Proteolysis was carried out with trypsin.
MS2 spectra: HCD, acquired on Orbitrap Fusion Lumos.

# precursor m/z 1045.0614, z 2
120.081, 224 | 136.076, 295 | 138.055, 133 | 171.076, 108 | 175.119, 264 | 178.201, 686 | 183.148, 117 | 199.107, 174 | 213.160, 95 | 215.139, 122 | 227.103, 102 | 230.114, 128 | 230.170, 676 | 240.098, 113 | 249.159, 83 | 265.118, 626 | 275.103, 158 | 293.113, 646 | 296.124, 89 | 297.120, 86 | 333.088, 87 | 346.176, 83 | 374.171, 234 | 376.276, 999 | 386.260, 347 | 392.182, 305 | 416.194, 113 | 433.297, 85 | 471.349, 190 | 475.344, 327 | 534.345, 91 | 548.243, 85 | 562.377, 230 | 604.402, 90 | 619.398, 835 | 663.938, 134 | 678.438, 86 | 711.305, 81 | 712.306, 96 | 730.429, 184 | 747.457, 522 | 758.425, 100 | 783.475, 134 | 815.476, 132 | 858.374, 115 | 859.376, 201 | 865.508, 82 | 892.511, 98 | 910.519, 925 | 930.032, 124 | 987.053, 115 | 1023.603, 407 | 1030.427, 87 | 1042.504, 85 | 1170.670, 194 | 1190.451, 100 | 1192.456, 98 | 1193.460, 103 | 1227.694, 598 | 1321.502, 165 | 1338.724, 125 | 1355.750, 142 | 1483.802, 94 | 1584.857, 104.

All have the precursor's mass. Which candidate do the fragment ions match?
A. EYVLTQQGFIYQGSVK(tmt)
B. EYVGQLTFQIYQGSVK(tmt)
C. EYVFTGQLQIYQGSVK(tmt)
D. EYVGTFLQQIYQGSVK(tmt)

Select A (EYVLTQQGFIYQGSVK(tmt)).

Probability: 99%
Assigned peaks: y1 376.28; y2 475.34; y3 562.38; y4 619.40; y5 747.46; y6 910.52; y7 1023.60; y8 1170.67; y9 1227.69; y10 1355.75; y11 1483.80; y12 1584.86; b2 293.11; b3 392.18; y5-NH3 730.43; y6-H2O 892.51; y10-NH3 1338.72; b2-H2O 275.10; b3-H2O 374.17; a2 265.12; internal VL 213.16; internal LT 215.14; internal TQ 230.11; immonium F 120.08; immonium Y 136.08; intact tag 230.17